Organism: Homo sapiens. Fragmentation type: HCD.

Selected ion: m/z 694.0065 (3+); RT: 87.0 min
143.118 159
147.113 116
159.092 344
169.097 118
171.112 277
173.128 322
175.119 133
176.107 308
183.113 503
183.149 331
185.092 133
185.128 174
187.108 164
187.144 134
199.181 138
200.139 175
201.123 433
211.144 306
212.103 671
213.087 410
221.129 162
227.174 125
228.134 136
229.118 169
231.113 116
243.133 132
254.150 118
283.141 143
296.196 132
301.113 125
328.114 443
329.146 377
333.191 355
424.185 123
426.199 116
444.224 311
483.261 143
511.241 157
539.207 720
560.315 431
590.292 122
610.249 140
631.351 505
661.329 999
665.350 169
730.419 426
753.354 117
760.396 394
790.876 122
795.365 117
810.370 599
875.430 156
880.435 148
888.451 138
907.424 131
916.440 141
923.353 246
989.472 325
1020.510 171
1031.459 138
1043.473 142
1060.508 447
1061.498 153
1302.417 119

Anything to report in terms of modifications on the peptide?
No, none to report.

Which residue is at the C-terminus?
Lysine, written K.

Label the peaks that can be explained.
147.113 y1; 333.191 y2; 590.292 y4; 661.329 y5; 760.396 y6; 875.430 y7; 989.472 y8; 1060.508 y9; 201.123 b2; 483.261 b5; 810.370 b8; 907.424 b9; 1020.510 b10; 444.224 y3-NH3; 1043.473 y9-NH3; 790.876 y14-NH3²⁺; 183.113 b2-H2O; 254.150 b3-H2O; 173.128 a2; 283.141 APN internal; 301.113 AND internal; 328.114 PDD internal; 329.146 NDV internal; 424.185 PNPD internal; 539.207 PNPDD internal; 159.092 immonium W

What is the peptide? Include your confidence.
LSAPNPDDPLANDVAEQWK
P(correct): 99%

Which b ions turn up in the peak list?
b2, b5, b8, b9 and b10.

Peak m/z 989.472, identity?
The signal at m/z 989.472 corresponds to y8, namely the last 8 residues (NDVAEQWK), charge 1+.

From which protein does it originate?
Ubiquitin-conjugating enzyme E2 N (UBE2N, P61088), residues 112 to 130.

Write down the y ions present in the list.
y1, y2, y4, y5, y6, y7, y8 and y9.